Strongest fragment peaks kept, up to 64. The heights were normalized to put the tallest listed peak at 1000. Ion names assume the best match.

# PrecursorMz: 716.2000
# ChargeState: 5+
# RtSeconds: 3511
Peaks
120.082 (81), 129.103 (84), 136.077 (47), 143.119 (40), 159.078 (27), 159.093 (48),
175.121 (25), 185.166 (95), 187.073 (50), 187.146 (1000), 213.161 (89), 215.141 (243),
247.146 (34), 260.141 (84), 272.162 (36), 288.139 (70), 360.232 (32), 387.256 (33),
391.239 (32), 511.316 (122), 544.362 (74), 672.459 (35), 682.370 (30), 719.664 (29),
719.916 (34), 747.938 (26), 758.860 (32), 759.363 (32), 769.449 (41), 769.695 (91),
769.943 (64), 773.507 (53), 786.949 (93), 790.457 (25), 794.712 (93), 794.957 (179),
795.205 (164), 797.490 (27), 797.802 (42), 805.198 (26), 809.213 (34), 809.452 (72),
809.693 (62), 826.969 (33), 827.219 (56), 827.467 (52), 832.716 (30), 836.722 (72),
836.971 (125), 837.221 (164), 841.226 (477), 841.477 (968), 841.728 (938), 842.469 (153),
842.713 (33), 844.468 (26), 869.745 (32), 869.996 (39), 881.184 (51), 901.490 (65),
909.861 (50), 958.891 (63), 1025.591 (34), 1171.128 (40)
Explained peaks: 544.36 (y4) | 672.46 (y5) | 773.51 (y6) | 387.26 (y6 2+) | 511.32 (y8 2+) | 797.80 (y20 3+) | 881.18 (y22 3+) | 215.14 (b2) | 272.16 (b3) | 129.10 (y1-H2O) | 187.15 (a2) | 120.08 (Imm-F)
Candidate: TLGETSLFSHLTKLQILRVGN[Deamidated]MDTFTKIQRK, possible or TLGETSLFSHLTKLQ[Deamidated]ILRVGNMDTFTKIQRK, unlikely or TLGETSLFSHLTKLQILRVGNMDTFTKIQRK picked at isotope +1, unlikely
From protein: Toll-like receptor 2 (TLR2, O60603)
Organism: Homo sapiens
Measured neutral mass: 3575.964 Da

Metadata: In terms of species, the sample is from Homo sapiens. The protein sample was treated with trypsin for digestion. These are HCD spectra.